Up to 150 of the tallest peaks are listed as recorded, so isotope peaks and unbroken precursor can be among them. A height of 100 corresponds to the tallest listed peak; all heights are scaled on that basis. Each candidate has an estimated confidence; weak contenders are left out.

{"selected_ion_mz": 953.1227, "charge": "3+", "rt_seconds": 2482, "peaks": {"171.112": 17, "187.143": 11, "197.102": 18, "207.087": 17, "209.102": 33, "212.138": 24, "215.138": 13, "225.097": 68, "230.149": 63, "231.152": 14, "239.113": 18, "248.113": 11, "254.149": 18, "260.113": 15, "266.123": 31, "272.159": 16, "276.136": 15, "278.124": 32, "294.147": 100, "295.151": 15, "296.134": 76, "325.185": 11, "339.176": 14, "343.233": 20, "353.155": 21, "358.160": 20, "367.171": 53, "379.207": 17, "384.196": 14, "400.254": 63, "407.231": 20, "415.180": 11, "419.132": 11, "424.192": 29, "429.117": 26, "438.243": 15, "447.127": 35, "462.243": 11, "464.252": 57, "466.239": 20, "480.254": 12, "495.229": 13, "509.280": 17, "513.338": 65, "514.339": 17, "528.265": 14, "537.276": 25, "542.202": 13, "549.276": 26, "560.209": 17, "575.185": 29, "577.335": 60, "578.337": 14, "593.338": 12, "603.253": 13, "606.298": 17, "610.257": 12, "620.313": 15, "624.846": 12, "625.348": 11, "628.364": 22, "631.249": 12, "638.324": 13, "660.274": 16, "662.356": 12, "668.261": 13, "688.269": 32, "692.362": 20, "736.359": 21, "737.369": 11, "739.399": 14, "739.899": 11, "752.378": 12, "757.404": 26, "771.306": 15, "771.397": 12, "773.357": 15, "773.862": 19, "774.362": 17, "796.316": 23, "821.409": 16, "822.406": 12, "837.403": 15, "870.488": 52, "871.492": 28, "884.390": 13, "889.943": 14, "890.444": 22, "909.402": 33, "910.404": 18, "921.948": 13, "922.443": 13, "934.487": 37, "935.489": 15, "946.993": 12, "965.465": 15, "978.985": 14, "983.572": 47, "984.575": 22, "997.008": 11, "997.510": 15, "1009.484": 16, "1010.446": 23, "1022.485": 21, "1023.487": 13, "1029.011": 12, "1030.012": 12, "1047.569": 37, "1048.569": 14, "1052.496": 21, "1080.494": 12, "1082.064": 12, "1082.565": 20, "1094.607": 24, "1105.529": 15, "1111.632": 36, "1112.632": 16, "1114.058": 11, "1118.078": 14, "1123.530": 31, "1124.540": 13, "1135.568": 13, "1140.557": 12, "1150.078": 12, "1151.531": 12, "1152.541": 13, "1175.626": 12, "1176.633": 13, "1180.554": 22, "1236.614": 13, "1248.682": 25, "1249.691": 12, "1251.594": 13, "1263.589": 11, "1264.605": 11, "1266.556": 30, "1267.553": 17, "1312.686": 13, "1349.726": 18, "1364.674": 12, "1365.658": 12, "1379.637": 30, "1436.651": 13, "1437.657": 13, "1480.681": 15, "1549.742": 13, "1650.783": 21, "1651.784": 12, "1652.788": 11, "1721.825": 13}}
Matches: {"IC[Trioxidation]ASHAGLTLGEDGATHQILEDIGLM[Oxidation]K": 0.35, "other": 0.65}
Observed mass: 2856.346 Da
Fragment annotation: 294.147 y2; 407.231 y3; 464.252 y4; 577.335 y5; 692.362 y6; 821.409 y7; 934.487 y8; 1047.569 y9; 1175.626 y10; 1312.686 y11; 771.397 y14^2; 921.948 y17^2; 1029.011 y19^2; 1114.058 y21^2; 560.209 b5; 631.249 b6; 688.269 b7; 230.149 y2-CH4SO; 276.136 y2-H2O; 343.233 y3-CH4SO; 400.254 y4-CH4SO; 513.338 y5-CH4SO; 628.364 y6-CH4SO; 757.404 y7-CH4SO; 870.488 y8-CH4SO; 983.572 y9-CH4SO; 1111.632 y10-CH4SO; 1248.682 y11-CH4SO; 739.399 y14-CH4SO^2; 889.943 y17-CH4SO^2; 997.008 y19-CH4SO^2; 1082.064 y21-CH4SO^2; 542.202 b5-H2O; 884.390 b9-H2O; 603.253 a6; 660.274 a7; 231.152 y2-CH4SO isotope; 295.151 y2 isotope; 514.339 y5-CH4SO isotope; 578.337 y5 isotope; 739.899 y14-CH4SO^2 isotope; 822.406 y7 isotope; 871.492 y8-CH4SO isotope; 890.444 y17-CH4SO^2 isotope; 922.443 y17^2 isotope; 935.489 y8 isotope; 984.575 y9-CH4SO isotope; 997.510 y19-CH4SO^2 isotope; 1048.569 y9 isotope; 1082.565 y21-CH4SO^2 isotope; 1112.632 y10-CH4SO isotope; 1176.633 y10 isotope; 1249.691 y11-CH4SO isotope

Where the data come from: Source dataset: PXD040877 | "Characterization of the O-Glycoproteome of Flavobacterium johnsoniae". Sample origin: Flavobacterium johnsoniae UW101. Proteins were cut into peptides with trypsin. Instrument used: Orbitrap Fusion Lumos.